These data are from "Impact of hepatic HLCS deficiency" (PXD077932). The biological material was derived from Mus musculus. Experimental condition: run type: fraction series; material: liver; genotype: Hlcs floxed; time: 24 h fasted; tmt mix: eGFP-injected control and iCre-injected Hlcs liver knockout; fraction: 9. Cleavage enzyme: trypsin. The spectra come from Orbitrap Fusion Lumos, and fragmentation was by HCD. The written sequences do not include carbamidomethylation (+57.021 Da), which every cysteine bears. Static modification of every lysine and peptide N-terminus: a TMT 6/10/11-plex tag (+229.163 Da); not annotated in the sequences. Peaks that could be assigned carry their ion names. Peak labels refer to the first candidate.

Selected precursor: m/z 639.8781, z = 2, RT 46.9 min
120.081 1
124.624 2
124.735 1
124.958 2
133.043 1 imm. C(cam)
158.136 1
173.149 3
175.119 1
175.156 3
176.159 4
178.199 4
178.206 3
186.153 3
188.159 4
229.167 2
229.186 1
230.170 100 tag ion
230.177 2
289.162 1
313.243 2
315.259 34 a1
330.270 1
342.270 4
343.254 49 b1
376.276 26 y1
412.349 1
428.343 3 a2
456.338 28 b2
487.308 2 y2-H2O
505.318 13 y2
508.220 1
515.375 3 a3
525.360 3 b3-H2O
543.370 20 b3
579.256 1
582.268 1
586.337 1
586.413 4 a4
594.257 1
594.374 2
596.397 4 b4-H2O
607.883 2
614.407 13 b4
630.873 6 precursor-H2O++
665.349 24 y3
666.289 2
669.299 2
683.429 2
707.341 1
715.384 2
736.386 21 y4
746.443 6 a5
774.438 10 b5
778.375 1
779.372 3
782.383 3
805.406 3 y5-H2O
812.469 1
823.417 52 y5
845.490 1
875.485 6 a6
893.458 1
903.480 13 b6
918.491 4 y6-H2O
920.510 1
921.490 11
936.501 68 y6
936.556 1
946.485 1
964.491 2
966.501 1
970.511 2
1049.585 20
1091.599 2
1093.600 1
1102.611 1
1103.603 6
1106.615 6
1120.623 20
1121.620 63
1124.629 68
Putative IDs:
- ILSACEK - 99%
Formula: C50[13C]8H101N11[15N]2O16S | Calculated monoisotopic mass: 1277.7419 Da | Precursor mass error: -0.2 ppm | Intensity explained: 65% | Cleavages seen: 6 of 6 | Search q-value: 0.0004 | Source protein: Coatomer subunit alpha (Copa, Q8CIE6) | Protein positions: 1144-1150 | Precursor neutral mass: 1277.742 Da | Residues whose order the peaks leave open: none